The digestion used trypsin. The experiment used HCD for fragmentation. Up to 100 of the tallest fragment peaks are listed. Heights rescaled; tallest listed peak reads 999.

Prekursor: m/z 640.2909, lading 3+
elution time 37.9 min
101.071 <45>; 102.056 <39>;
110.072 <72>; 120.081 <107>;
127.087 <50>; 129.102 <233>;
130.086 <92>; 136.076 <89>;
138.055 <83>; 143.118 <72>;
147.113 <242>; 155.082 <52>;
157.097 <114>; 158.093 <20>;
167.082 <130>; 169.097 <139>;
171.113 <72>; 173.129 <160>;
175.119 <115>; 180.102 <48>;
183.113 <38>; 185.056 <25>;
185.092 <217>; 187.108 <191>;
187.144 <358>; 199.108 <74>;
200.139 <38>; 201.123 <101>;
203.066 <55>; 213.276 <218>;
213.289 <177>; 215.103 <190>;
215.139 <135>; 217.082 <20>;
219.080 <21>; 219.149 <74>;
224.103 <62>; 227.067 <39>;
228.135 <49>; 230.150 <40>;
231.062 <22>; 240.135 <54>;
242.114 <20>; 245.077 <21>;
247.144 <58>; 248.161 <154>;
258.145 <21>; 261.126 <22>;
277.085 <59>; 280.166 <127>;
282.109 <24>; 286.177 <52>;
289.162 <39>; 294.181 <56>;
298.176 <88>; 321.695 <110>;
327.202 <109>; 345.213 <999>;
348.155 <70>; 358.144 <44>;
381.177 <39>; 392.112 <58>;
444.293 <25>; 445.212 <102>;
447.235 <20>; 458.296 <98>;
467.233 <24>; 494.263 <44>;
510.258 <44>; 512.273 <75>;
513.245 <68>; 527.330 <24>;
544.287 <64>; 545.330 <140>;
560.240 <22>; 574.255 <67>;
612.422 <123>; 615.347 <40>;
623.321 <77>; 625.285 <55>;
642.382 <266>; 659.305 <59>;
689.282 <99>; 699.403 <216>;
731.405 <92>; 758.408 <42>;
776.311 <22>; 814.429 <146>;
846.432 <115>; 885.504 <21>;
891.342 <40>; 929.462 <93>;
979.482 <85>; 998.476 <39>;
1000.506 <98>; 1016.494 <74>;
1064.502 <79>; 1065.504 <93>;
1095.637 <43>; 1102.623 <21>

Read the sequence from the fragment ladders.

The precursor at m/z 640.2909 with charge 3+ has a neutral mass of 1917.851 Da.

y ladder, read from the C-terminal end, beginning with water plus a proton (19.018):
y1 147.113: +128.095 = K
y2 248.161: +101.048 = T
y3 345.213: +97.052 = P
y4 458.296: +113.083 = L/I
y5 545.330: +87.034 = S
y6 642.382: +97.052 = P
y7 699.403: +57.021 = G
y8 814.429: +115.026 = D
y9 929.462: +115.033 = D
y10 1016.494: +87.032 = S
Mass difference, last y ion to MH+: 902.36 = an unread stretch

b ions read from the N-terminal end; the starting point is a proton (1.007):
b2 215.103: +214.096 = perhaps D + V (order unknown)
b 512.273: +297.170 = an unread stretch
b 659.305: +147.032 = M(+15.99)

The complement of y 1016.494 lies 244.07 from b 659.305: perhaps D + E (order unknown)

What the steps support is <214.096><297.170>M(ox)<244.07>SDDGPSLPTK; they leave the rest open. I and L are not distinguished.

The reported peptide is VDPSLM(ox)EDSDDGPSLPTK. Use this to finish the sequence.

214.096: VD, 214.095 by calculation
297.170: PSL, 297.169 by calculation
244.07: ED, 244.070 by calculation
Whole peptide: calculated 1917.851 Da, measured 1917.851.

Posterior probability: 99%
Fragment assignments: immonium E (102.06); y1-H2O (129.10); y1-NH3 (130.09); y1 (147.11); a2 (187.11); b2 (215.10); internal-GPS-H2O (224.10); y2-H2O (230.15); internal-GPS (242.11); y2 (248.16); internal-PSL-H2O (280.17); internal-PSL (298.18); y6^2+ (321.70); y3-H2O (327.20); y3 (345.21); b4-H2O (381.18); internal-M(ox)ED (392.11); internal-PSLM(ox) (445.21); y4 (458.30); b5-H2O (494.26); b5 (512.27); y5 (545.33); internal-PSLM(ox)E (574.26); y6 (642.38); b6 (659.31); internal-PSLM(ox)ED (689.28); y7 (699.40); y8 (814.43); y9 (929.46); y10-H2O (998.48); y10 (1016.49)